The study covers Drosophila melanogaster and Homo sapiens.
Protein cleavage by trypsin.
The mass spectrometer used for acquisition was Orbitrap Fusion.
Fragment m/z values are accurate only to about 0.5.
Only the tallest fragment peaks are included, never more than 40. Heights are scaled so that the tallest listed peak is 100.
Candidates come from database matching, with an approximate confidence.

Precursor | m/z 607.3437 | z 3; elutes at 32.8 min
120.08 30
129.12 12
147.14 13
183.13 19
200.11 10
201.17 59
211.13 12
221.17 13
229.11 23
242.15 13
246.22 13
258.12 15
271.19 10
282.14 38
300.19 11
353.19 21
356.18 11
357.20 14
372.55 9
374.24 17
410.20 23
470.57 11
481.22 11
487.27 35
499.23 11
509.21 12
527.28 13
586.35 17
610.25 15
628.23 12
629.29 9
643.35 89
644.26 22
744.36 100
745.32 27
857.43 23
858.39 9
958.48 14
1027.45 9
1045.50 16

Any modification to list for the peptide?
No, there is none to report.

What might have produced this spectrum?
  EVAAGVTFSTLTGVLQVK (0.99)

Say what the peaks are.
ion	m/z
y1	147.14
y2	246.22
y3	374.24
y4	487.27
y5	586.35
y6	643.35
y7	744.36
y8	857.43
y9	958.48
y10	1045.50
b2	229.11
b3	300.19
b6	527.28
b7	628.23
y1-H2O	129.12
y3-H2O	356.18
y3-NH3	357.20
b2-H2O	211.13
b3-H2O	282.14
b4-H2O	353.19
b5-H2O	410.20
b6-H2O	509.21
b7-H2O	610.25
a2	201.17
a6	499.23
immonium F	120.08
y6 M+1	644.26
y7 M+1	745.32
y8 M+1	858.39

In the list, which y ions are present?
y1, y2, y3, y4, y5, y6, y7, y8, y9 and y10.